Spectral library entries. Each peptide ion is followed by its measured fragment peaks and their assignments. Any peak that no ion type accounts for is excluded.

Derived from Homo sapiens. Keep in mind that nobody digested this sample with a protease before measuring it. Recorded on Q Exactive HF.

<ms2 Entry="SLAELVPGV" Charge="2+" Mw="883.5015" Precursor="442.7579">
<m_z>70.066 72.081 84.045 86.097 118.086 127.087 155.081 173.092 173.128 175.108 185.129 197.128 201.087 201.123 243.133 254.150 272.160 310.213 314.171 371.225 373.206 383.193 401.202 486.291 496.274 514.284</m_z>
<ab>100 28 4 33 10 4 30 4 36 7 2 6 18 17 5 8 100 3 22 3 2 13 16 4 4 4</ab>
<assignment>"P immonium" "V immonium" "E-H2O immonium" "L/I immonium" "y1" "internal PG-CO" "internal PG" "internal AE-CO" "a2" "y2" "internal LA" "internal VP" "internal AE" "b2" "internal EL" "b3-H2O" "b3" "internal LVP" "internal LAE" "y4" "a4" "b4-H2O" "b4" "a5" "b5-H2O" "b5"</assignment>
</ms2>
Assignment confidence: 99%